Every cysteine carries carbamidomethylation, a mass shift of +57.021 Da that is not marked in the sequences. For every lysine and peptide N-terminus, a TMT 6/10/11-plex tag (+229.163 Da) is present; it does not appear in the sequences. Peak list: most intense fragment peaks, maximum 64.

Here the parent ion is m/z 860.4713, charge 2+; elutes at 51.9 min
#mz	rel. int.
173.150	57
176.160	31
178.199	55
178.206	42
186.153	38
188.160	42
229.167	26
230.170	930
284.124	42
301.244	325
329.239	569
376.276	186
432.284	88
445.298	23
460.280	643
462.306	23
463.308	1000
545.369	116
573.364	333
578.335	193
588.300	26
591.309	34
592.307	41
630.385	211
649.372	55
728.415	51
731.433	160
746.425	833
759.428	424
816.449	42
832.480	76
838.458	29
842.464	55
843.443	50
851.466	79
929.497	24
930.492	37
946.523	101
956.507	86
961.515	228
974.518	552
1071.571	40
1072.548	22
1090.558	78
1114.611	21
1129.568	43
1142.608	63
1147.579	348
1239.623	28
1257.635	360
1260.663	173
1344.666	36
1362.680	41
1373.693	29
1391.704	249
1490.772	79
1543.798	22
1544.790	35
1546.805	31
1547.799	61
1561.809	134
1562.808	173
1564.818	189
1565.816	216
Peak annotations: y1 +K = 376.28, y2 +S = 463.31, y3 +D = 578.34, y4 +A = 649.37, y5 +P = 746.43, y7 +TN = 961.52, y8 +E = 1090.56, y9 +G = 1147.58, y10 +L = 1260.66, y11 +M = 1391.70, b1 +V = 329.24, b2 +M = 460.28, b3 +L = 573.36, b4 +G = 630.39, b5 +E = 759.43, b7 +TN = 974.52, b8 +P = 1071.57, b9 +A = 1142.61, b10 +D = 1257.64, b11 +S = 1344.67, y2-H2O = 445.30, y5-H2O = 728.42, y6-NH3 = 843.44, y8-H2O = 1072.55, y9-H2O = 1129.57, y11-H2O = 1373.69, b6-H2O = 842.46, b7-H2O = 956.51, b10-H2O = 1239.62, a1 = 301.24, a2 = 432.28, a3 = 545.37, a5 = 731.43, a7 = 946.52, a9 = 1114.61, parent-H2O^2+ = 851.47, PAD internal = 284.12, intact tag = 230.17
Top hit: VMLGETNPADSK (firm)
Modified residues: only the fixed ones; Elemental formula: C68[13C]8H128N16[15N]2O24S; Intensity explained: 85%; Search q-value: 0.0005; Order not fixed by the main ion series: T6-N7

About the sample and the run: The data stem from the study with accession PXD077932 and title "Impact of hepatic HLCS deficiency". Origin (species): Mus musculus. Cleaved with trypsin. Fragmentation was carried out by HCD, with Orbitrap Fusion Lumos as the instrument.